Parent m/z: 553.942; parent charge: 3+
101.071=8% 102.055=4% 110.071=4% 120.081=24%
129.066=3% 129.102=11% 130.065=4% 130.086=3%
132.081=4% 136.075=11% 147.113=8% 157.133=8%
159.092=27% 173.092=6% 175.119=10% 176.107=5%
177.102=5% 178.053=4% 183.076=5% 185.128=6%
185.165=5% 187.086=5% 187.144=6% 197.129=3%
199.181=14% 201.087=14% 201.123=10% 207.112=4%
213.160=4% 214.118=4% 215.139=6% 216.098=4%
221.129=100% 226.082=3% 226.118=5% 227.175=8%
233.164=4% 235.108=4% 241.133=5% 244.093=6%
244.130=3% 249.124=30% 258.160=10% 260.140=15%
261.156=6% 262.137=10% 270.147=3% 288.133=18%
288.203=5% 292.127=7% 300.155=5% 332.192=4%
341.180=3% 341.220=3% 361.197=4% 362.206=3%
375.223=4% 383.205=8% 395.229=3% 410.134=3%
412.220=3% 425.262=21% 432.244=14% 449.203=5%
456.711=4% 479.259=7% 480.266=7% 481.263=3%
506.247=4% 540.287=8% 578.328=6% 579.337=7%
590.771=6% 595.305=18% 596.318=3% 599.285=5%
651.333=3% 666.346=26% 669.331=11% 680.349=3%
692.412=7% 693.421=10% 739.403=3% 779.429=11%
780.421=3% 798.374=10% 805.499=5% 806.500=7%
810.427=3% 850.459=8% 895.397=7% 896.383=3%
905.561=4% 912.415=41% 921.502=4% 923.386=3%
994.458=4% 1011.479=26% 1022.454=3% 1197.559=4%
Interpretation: TFLTWVNEEDHLR
Reliability: 99%
Molecular formula: C75H110N20O23
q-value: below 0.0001
Protein match: Arginine kinase (DPMN_045310, A0A9D4I1A3)
Protein positions: 623-635
Order not fixed by the main ion series: T1-F2
What each peak is:
y1 175.119
y2 288.203
y3 425.262
y4 540.287
y5 669.331
y6 798.374
y7 912.415
y7++ 456.711
y8 1011.479
y8++ 506.247
y9 1197.559
y9++ 599.285
b2 249.124
b3 362.206
y4-NH3++ 262.137
y7-NH3 895.397
y8-NH3 994.458
y9-NH3++ 590.771
a2 221.129
int(LT-CO) 187.144
int(LT-H2O) 197.129
int(VN) 214.118
int(LT) 215.139
int(NE-CO) 216.098
int(NE-H2O) 226.082
int(NE) 244.093
int(TW-CO) 260.140
int(TW) 288.133
imm. E 102.055
imm. H 110.071
imm. F 120.081
imm. W 159.092

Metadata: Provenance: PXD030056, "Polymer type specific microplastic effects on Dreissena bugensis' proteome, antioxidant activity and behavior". Source species: Dreissena rostriformis bugensis. Sample conditions: material: digestive gland. The digest was prepared with trypsin. The experiment used Q Exactive HF-X as its mass spectrometer.